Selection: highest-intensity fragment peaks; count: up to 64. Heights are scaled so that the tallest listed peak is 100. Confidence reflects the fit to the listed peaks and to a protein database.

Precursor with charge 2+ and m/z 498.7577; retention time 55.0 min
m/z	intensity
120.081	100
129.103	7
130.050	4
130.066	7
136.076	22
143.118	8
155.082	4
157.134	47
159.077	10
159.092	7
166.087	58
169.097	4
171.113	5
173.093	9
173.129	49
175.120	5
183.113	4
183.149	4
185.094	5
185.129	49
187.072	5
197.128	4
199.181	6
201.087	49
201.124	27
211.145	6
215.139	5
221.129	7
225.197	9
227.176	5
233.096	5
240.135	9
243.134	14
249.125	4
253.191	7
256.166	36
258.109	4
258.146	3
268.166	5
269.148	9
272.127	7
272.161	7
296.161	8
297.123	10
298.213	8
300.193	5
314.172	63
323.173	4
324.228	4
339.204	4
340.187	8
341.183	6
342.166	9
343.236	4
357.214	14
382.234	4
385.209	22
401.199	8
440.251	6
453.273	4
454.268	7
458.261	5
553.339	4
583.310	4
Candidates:
* TVVTGIEMF, 95%
Formula: C45H73N9O14S
Calculated mass: 995.4998 Da
Error: +1.1 ppm
Matched intensity: 35%
Bond coverage: 5 of 8
Protein's organism: Mus musculus
Neutral mass: 995.501 Da
Assigned peaks: 120.08 F immonium, 166.09 y1, 173.13 a2, 183.11 b2-H2O, 201.12 b2, 240.14 internal-VTG-H2O, 258.15 internal-VTG, 272.16 internal-TGI, 297.12 y2, 300.19 b3, 357.21 internal-VVTG, 440.25 b5-H2O, 458.26 b5, 553.34 b6-H2O

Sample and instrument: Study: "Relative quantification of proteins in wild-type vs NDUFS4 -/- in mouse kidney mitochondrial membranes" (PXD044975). Species sampled: Mus musculus. Protease for the digest: trypsin. The instrument was Q Exactive HF, and the fragmentation method was HCD.